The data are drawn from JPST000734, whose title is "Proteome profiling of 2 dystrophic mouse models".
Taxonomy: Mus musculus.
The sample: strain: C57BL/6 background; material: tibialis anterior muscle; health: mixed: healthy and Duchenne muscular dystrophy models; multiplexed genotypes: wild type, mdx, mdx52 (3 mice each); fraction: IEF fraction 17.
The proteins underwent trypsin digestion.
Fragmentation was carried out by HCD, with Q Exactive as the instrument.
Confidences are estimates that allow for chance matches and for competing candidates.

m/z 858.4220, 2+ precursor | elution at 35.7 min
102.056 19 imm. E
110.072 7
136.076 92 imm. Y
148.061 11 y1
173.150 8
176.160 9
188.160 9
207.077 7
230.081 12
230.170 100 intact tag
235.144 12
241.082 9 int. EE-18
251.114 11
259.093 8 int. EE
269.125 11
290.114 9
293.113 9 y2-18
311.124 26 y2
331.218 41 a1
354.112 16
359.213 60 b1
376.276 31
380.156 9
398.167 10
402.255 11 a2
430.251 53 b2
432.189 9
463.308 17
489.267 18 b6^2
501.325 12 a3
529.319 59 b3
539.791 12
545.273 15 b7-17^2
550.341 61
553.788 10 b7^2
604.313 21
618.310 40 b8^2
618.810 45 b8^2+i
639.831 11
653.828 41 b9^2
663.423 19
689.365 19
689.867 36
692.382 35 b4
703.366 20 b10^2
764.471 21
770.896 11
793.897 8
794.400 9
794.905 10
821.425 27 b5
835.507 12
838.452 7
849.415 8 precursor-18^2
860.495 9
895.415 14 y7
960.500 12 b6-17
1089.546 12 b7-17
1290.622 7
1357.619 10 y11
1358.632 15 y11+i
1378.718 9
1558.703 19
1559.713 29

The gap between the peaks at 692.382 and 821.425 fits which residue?
The peaks are 129.043 apart, matching glutamate (E) with residue mass 129.043.

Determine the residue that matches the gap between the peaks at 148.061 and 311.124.
Observed 163.063, residue mass 163.063, matched to tyrosine (Y).

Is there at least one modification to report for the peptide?
Yes. To be listed: a TMT 6/10/11-plex tag on the N-terminus.

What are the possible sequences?
[TMT6plex]-EAVYEREEAVYE (99%)

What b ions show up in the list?
b1, b2, b3, b4, b5, b6, b7, b8, b9 and b10.

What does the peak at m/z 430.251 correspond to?
At m/z 430.251 the ion is b2, which denotes the first 2 residues (EA), charge 1+.

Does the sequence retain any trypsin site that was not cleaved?
Missed cleavages: 1; C-terminal to R6.